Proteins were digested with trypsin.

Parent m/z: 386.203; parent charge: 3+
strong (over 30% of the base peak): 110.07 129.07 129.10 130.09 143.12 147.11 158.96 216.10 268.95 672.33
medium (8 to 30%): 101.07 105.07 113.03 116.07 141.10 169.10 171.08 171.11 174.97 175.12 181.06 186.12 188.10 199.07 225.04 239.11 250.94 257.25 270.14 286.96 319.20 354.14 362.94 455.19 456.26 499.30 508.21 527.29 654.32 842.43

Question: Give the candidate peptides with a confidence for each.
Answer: TNVAVSEHTAK (high)

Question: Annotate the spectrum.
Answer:
110.07 → imm H
129.10 → y1-H2O
130.09 → y1-NH3
147.11 → y1
188.10 → a2
199.07 → b2-NH3
216.10 → b2
319.20 → y3
354.14 → internal-SEH
455.19 → internal-SEHT
456.26 → y4
654.32 → y6-H2O
672.33 → y6
842.43 → y8

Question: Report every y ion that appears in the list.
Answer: y1, y3, y4, y6 and y8.

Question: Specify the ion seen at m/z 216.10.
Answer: At m/z 216.10: b2, corresponding to the first 2 residues (TN), charge 1+.

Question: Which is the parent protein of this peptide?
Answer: Augurin (Ecrg4, D4A540), residues 49 to 59 (not unique: other genes encoding it, 1).